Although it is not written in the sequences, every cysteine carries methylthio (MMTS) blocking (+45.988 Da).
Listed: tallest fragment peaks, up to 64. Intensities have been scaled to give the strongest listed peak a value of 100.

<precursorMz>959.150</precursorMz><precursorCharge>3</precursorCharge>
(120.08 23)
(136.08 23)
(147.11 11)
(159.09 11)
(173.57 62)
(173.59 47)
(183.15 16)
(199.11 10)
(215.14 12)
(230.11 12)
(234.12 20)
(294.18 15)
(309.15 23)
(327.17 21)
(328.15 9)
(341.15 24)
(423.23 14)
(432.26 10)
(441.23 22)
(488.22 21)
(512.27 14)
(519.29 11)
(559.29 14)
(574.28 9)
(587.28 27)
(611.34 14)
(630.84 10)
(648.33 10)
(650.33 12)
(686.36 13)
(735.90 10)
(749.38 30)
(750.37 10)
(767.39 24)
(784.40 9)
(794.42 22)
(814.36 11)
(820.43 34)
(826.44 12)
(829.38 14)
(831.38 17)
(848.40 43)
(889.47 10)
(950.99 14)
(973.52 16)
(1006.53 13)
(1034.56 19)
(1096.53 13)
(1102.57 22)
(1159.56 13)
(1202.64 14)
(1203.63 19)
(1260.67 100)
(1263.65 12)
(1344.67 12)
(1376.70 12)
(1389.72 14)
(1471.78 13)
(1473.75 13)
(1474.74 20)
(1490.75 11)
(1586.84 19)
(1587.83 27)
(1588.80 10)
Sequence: NFPDQFVPITEPTQPETIAVMSWVK selected as M+1 (weak) or NFPDQFVPITEPTQ(deam)PETIAVMSWVK (very weak)
A deamidated peptide is hard to tell from a heavier isotope of the unmodified one.
Protein match: Carboxypeptidase D (Cpd, O89001)
Residues: 635-659
Species: Mus musculus
Labelled peaks for the first candidate: immonium F 120.08, y1 147.11, immonium W 159.09, a2 234.12, internal-PTQ-H2O 309.15, internal-PTQ 327.17, internal-TEP 328.15, internal-PDQ 341.15, y3 432.26, internal-PITE 441.23, internal-FPDQ 488.22, internal-PETIA 512.27, y4 519.29, internal-PDQFV 587.28, internal-PETIAV 611.34, y11 2+ 630.84, y5 650.33, y12-NH3 2+ 686.36, y7 820.43, b7-NH3 831.38, b7 848.40, y9 1034.56, b10 1159.56, y11 1260.67, y13-H2O 1471.78, y14 1586.84

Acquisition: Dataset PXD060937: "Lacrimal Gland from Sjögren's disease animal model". The sample comes from Mus musculus. Sample conditions: material: lacrimal gland; strain: BALB/c; health: healthy control; time: 38 weeks of age; extract: urea lysate, S-Trap tryptic digest. The digesting enzyme was trypsin. Instrument: Orbitrap Fusion ETD, HCD.